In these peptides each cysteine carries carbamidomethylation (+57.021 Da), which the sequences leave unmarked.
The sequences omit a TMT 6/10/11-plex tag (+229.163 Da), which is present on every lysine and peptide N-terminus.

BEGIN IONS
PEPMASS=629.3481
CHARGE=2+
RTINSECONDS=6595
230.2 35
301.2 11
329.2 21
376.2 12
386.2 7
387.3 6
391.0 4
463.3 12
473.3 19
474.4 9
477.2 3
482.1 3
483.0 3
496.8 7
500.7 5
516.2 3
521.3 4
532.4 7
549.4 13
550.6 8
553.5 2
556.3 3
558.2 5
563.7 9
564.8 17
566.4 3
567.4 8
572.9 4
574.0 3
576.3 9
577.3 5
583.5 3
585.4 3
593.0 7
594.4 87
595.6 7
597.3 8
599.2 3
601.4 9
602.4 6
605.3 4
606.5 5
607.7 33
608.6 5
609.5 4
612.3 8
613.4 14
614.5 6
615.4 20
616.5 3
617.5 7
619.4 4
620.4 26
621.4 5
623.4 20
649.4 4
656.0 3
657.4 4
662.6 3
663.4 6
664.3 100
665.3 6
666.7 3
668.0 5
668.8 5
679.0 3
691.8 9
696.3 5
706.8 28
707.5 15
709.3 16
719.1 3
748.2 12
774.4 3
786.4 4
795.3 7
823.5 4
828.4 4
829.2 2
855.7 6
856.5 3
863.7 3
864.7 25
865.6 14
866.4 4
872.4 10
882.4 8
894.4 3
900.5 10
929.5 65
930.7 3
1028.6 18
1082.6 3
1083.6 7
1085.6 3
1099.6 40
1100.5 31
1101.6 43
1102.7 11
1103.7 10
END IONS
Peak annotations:
ion	m/z
y1	376.2
y2	463.3
y3	594.4
y4	709.3
y5	872.4
y6	929.5
b1	329.2
b2	386.2
b3	549.4
b4	664.3
b5	795.3
b6	882.4
y3-18	576.3
a1	301.2
a3	521.3
prec-18^2	620.4
y3 isotope	595.6
b4 isotope	665.3
y6 isotope	930.7
Proposed sequence: VGYDMSK
Confidence in the match: 0.99
Competing matches: nothing close
Precursor error: -1.9 ppm
Precursor neutral mass: 1256.682 Da

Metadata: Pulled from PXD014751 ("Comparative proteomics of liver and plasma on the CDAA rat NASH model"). organism=Rattus norvegicus. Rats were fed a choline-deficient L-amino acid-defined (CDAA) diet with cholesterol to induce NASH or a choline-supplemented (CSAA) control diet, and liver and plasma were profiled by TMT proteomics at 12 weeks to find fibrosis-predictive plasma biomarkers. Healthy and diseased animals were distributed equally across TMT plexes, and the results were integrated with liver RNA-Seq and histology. Sample conditions: strain: Han Wistar (RjHan:WI); time: 12 weeks on diet; diet: CDAA and CSAA animals mixed in one TMT plex. The digesting enzyme was trypsin. Tandem mass spectra were obtained on Orbitrap Fusion Lumos by means of CID fragmentation. Fragments were measured at unit resolution, so match them within 0.5 m/z.